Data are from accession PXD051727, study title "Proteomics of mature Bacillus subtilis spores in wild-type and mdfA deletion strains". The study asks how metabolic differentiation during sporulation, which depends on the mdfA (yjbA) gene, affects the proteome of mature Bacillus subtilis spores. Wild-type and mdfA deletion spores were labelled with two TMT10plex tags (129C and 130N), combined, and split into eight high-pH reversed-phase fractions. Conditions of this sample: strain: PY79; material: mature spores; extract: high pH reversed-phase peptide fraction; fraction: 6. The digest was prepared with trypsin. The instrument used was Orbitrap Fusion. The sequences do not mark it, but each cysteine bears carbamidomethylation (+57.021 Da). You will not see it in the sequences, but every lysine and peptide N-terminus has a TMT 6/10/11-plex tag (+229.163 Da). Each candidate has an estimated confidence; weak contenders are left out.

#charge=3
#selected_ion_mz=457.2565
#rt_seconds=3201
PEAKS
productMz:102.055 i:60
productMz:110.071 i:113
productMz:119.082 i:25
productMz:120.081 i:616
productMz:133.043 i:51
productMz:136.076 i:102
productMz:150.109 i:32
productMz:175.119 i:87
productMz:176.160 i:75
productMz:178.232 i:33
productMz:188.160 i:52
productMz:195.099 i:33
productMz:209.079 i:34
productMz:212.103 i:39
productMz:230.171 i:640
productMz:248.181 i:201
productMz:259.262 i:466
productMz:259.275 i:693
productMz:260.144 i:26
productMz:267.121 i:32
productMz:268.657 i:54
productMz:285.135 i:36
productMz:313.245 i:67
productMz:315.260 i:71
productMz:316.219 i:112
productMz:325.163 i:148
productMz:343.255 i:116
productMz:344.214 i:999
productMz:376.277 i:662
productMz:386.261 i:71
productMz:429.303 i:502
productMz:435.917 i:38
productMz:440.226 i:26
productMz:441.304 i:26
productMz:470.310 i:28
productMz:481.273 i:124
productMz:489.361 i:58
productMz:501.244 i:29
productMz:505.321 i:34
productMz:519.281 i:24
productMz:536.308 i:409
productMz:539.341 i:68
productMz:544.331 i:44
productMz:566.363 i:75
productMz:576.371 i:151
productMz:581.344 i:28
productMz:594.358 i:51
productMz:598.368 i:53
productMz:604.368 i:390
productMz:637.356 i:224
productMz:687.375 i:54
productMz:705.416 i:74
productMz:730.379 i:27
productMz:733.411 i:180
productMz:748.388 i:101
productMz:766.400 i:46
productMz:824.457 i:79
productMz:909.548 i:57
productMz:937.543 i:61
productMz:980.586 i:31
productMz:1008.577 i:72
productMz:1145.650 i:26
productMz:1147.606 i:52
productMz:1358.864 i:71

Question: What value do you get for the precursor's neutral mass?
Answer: 1368.748 Da, obtained as 3 × (m/z − 1.00728).

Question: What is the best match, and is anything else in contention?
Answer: NLFETCK 99%

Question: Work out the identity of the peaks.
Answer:
102.055: E immonium
120.081: F immonium
133.043: C(cam) immonium
230.171: whole tag
260.144: y2-NH3++
268.657: y2++
316.219: a1
344.214: b1
376.277: y1
429.303: a2
519.281: y2-NH3
536.308: y2
576.371: a3
604.368: b3
637.356: y3
705.416: a4
733.411: b4
748.388: y4-H2O
766.400: y4